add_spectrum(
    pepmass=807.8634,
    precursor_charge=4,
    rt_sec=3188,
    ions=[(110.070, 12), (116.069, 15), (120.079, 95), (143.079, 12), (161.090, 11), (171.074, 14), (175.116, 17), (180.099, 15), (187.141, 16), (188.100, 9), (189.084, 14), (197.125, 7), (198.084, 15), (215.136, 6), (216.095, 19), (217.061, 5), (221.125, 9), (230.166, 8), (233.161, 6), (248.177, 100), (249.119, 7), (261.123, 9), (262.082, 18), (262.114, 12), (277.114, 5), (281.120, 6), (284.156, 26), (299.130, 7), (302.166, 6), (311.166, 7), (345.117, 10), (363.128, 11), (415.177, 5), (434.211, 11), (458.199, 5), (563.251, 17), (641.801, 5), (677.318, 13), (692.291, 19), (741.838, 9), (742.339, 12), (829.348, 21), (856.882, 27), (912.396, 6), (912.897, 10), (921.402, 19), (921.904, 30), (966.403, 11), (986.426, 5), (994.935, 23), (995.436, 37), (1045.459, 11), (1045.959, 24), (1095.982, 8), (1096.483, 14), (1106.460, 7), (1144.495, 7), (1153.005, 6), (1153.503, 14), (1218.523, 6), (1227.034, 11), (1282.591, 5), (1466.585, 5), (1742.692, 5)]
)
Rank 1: [+229.1629]-STLM[+15.9949]NTLFNTTFETEEASHHEEC[+57.0215]VR (fairly confident, 90%)
Modified residues: a TMT 6/10/11-plex tag on the N-terminus, oxidation on M4 and carbamidomethylation on C23
Chemical formula: C133[13C]4H211N36[15N]O49S2
Monoisotopic mass: 3227.4702 Da
Mass error: -14.2 ppm
Bonds covered: 6 of 24
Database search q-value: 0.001
From protein: Septin-8 (Septin8, Q8CHH9)
Precursor neutral mass: 3227.424 Da
Residues whose order the peaks leave open: S1-S18, C23-V24
Peak assignments: 110.070 imm. H; 120.079 imm. F; 175.116 y1; 230.166 tag ion; 345.117 internal M[+15.9949]NT-18; 363.128 internal M[+15.9949]NT; 415.177 y6(2+); 434.211 y3; 563.251 y4; 692.291 y5; 829.348 y6; 966.403 y7; 1106.460 y9-18; 1742.692 y14-17

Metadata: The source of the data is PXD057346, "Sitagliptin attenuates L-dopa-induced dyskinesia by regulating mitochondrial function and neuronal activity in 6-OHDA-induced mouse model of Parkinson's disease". Sampled organism(s): Mus musculus. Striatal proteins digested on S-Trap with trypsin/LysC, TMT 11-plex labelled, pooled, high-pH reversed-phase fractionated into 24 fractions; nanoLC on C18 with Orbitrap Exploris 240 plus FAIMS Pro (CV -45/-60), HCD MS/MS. Sample conditions: run type: fraction series; material: striatum; mixed conditions: vehicle + L-dopa and sitagliptin + L-dopa; fraction: fraction 07. The proteins were cleaved with trypsin. Setup: Orbitrap Exploris 240, HCD.